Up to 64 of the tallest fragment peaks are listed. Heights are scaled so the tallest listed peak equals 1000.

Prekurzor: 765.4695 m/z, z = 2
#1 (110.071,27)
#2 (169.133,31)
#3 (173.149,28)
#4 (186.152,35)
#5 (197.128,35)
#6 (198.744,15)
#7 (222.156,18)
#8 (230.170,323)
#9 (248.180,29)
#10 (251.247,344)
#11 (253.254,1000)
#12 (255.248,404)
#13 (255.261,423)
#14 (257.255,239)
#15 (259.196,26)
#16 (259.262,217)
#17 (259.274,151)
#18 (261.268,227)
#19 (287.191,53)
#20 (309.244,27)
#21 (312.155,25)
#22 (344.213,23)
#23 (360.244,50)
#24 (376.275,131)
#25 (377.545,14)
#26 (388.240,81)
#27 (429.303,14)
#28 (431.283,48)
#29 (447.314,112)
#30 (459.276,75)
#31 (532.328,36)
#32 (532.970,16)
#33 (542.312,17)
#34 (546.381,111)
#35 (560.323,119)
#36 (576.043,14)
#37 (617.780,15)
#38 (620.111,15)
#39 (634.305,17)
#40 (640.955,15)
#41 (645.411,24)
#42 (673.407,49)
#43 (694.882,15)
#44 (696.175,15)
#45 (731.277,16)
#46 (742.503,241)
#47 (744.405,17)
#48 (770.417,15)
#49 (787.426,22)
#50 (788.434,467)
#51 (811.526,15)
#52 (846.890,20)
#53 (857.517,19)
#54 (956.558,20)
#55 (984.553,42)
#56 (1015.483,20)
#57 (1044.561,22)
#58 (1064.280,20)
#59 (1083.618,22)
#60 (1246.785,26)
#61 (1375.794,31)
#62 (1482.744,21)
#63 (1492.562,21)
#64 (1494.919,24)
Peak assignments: 376.275 y1 +K[TMT6plex], 447.314 y2 +A, 546.381 y3 +V, 742.503 y5 +PV, 287.191 b1 +[TMT6plex]-G, 388.240 b2 +T, 459.276 b3 +A, 560.323 b4 +T, 673.407 b5 +L, 788.434 b6 +D, 984.553 b8 +PV, 1083.618 b9 +V, 429.303 y2-18, 542.312 b4-18, 770.417 b6-18, 259.196 a1, 360.244 a2, 431.283 a3, 532.328 a4, 645.411 a5, 956.558 a8, 312.155 internal DPV, 230.170 tag ion
Match: [TMT6plex]-GTATLDPVVAK[TMT6plex]
Chance of being right: 0.99
Modified residues: a TMT 6/10/11-plex tag on the N-terminus and a TMT 6/10/11-plex tag on K11 | Mass error: +0.9 ppm | Share of listed intensity explained: 36% | Bond coverage: 9 of 10 | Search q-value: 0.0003 | Measured neutral mass: 1528.924 Da | Order not fixed by the main ion series: P7-V8

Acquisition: Origin (species): Mytilus galloprovincialis. Sample details: material: oocytes; multiplexed conditions: seawater control, DMSO 1.5 M, ethylene glycol 1.5 M, each cryoprotectant with flash freezing or monitored slow freezing; fraction: 4. The protease used was trypsin. Which instrument? LTQ Orbitrap Elite.